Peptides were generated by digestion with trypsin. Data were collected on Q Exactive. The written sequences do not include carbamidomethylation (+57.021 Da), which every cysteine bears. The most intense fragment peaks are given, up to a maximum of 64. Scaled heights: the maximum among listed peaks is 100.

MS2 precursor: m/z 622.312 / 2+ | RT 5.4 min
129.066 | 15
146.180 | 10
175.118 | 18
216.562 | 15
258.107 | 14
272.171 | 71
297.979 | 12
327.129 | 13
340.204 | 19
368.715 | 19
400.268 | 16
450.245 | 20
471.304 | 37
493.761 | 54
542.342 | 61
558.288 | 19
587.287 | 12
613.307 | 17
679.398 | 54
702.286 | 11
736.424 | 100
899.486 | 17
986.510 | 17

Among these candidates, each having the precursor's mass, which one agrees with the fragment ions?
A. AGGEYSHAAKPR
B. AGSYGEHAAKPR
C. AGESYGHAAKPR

Option C: AGESYGHAAKPR. Counting the matched b and y ions gives 10 for A, 10 for B and 17 for C.

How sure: very high
Ion assignments:
ion	m/z
b2	129.066
y1	175.118
b3	258.107
y2	272.171
b4-H2O	327.129
y6 2+	340.204
y7 2+	368.715
y3	400.268
y8 2+	450.245
y4	471.304
y9 2+	493.761
y5	542.342
y10 2+	558.288
precursor-H2O 2+	613.307
y6	679.398
b7	702.286
y7	736.424
y8	899.486
y9	986.510